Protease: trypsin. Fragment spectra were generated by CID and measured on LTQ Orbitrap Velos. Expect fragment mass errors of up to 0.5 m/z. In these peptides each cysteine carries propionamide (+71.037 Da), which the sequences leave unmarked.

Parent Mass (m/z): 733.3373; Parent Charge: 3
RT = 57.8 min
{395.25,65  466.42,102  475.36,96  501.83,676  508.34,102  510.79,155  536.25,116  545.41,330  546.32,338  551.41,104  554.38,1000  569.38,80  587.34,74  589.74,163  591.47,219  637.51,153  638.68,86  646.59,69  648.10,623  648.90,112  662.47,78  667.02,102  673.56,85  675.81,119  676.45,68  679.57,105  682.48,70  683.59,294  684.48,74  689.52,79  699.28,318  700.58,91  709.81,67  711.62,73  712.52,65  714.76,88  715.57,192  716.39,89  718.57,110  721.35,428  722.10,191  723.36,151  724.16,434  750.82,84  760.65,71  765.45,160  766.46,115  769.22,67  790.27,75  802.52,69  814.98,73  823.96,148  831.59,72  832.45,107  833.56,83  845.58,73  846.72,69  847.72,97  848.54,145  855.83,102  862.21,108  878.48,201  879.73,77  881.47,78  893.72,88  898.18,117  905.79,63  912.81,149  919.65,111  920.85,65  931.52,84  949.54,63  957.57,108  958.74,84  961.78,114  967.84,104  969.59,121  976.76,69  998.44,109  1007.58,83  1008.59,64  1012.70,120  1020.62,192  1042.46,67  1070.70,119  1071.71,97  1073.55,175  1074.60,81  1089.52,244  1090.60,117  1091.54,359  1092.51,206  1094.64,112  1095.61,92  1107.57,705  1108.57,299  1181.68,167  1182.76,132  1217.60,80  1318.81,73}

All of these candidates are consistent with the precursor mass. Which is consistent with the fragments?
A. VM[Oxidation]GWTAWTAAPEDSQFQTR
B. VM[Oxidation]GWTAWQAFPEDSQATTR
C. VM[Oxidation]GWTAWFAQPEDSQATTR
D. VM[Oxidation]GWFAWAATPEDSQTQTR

A. Count the b and y ions that match: 16 for A, 6 for B, 6 for C and 2 for D.

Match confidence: near certain, 98%
Explained peaks:
554.38 → y9++
1107.57 → y9
501.83 → b9-H2O++
1091.54 → b10
546.32 → b10++
545.41 → y9-H2O++
1108.57 → y9 isotope
591.47 → b5
1092.51 → b10 isotope
1020.62 → b9
510.79 → b9++
848.54 → b7
1012.70 → b18++
898.18 → b16++
679.57 → y5
551.41 → y4
931.52 → b8-H2O
881.47 → y7
976.76 → y17++
769.22 → y13++
949.54 → b8